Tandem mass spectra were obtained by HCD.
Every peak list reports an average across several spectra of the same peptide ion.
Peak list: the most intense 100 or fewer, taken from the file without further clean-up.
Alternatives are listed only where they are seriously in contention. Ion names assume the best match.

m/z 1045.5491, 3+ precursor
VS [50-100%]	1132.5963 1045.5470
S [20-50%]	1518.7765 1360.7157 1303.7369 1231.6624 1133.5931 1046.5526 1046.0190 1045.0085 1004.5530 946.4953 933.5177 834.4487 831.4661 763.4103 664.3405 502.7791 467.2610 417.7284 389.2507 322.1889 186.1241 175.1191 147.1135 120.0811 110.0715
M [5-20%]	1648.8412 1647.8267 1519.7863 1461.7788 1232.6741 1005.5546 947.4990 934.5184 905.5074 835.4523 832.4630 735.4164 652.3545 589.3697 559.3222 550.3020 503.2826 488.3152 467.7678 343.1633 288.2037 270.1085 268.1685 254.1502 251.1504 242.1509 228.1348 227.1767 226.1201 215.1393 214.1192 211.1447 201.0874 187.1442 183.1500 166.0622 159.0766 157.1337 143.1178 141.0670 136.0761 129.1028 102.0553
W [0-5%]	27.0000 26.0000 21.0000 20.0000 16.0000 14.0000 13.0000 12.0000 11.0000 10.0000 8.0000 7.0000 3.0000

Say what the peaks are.
m/z 175.1191: y1 +R
m/z 288.2037: y2 +L
m/z 389.2507: y3 +T
m/z 488.3152: y4 +V
m/z 589.3697: y5 +T
m/z 831.4661: y7 +NQ
m/z 946.4953: y8 +D
m/z 1132.5963: y10 +SV
m/z 1231.6624: y11 +V
m/z 1360.7157: y12 +E
m/z 1518.7765: y14 +GT
m/z 1647.8267: y15 +E
m/z 251.1504: b2 +IH
m/z 322.1889: b3 +A
m/z 550.3020: b5 +LD
m/z 664.3405: b6 +N
m/z 763.4103: b7 +V
m/z 834.4487: b8 +A
m/z 417.7284: b8²⁺
m/z 933.5177: b9 +V
m/z 467.2610: b9²⁺
m/z 1004.5530: b10 +A
m/z 502.7791: b10²⁺
m/z 559.3222: b11²⁺ +L
m/z 652.3545: b13²⁺ +AD
m/z 186.1241: y3-H2O²⁺
m/z 735.4164: b15-H2O²⁺
m/z 1045.5470: precursor³⁺
m/z 141.0670: int GT-H2O
m/z 159.0766: int GT
m/z 187.1442: int TL-CO
m/z 201.0874: int AE
m/z 214.1192: int NV
m/z 215.1393: int TL
m/z 242.1509: int AVA
m/z 343.1633: int LDN
m/z 102.0553: immonium E
m/z 110.0715: immonium H
m/z 467.7678: b9²⁺+i
m/z 503.2826: b10²⁺+i
m/z 832.4630: y7+i
m/z 835.4523: b8+i
m/z 934.5184: b9+i
m/z 947.4990: y8+i
m/z 1005.5546: b10+i
m/z 1133.5931: y10+i
m/z 1232.6741: y11+i
m/z 1519.7863: y14+i
m/z 1648.8412: y15+i

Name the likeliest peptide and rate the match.
IHALDNVAVALADLAEGTEVSVDNQTVTLR
Posterior probability: 0.99

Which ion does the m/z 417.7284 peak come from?
The signal at m/z 417.7284 is annotated b8²⁺: the first 8 residues (IHALDNVA), charge 2+.

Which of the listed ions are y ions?
y1, y2, y3, y4, y5, y7, y8, y10, y11, y12, y14 and y15.

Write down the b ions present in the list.
b2, b3, b5, b6, b7, b8, b9, b10, b11 and b13.

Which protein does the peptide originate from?
Altronate dehydratase (uxaA, P42604), residues 6 to 35.